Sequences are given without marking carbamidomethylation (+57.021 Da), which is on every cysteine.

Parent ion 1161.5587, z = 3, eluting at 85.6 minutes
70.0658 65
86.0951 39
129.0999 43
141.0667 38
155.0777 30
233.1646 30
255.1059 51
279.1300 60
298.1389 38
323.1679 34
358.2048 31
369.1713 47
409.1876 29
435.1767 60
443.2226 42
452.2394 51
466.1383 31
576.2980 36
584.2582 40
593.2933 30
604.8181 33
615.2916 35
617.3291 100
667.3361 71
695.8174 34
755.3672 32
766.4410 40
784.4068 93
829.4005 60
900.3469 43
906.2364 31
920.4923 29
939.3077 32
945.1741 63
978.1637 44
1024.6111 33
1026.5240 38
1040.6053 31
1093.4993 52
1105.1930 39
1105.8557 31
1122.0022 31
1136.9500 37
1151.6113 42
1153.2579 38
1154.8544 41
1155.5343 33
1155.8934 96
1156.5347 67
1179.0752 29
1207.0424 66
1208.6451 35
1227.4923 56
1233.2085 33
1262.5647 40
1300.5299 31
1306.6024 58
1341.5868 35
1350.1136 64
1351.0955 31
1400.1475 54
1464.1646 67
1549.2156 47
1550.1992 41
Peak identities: y5 = 617.33, y19 2+ = 1093.50, y20 2+ = 1122.00, y22 2+ = 1207.04, y24 2+ = 1306.60, y25 2+ = 1350.11, y27 2+ = 1464.16, y29 2+ = 1549.22, b5 = 443.22, b8 = 784.41, y1-H2O = 129.10, y23-NH3 2+ = 1262.56, y25-NH3 2+ = 1341.59, b4-NH3 = 369.17, b7-H2O = 667.34, precursor-H2O 3+ = 1155.53, precursor-NH3 3+ = 1155.89, immonium P = 70.07, immonium L/I = 86.10
Peptide candidates:
1. LGSQGLEVSAQGLGCMGM[Oxidation]SAFYGPPKPEPEMIK | low
2. LGSQGLEVSAQGLGCM[Oxidation]GMSAFYGPPKPEPEMIK | low
The fragments leave the site open.
Protein: NADP-dependent oxidoreductase domain-containing protein (L484_021750, W9RWG0)
Position in protein: 9-41

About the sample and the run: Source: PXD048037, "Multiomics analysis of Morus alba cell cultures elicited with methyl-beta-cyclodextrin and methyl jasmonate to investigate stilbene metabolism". Species of origin: Morus alba. Recorded for this sample: material: suspension culture cells; extract: total protein, phenol extraction, tryptic digest; treatment: control (unelicited); time: 24 h. Digestion of the proteins employed trypsin. Fragmentation by CID; spectra measured on 6550 iFunnel Q-TOF LC/MS.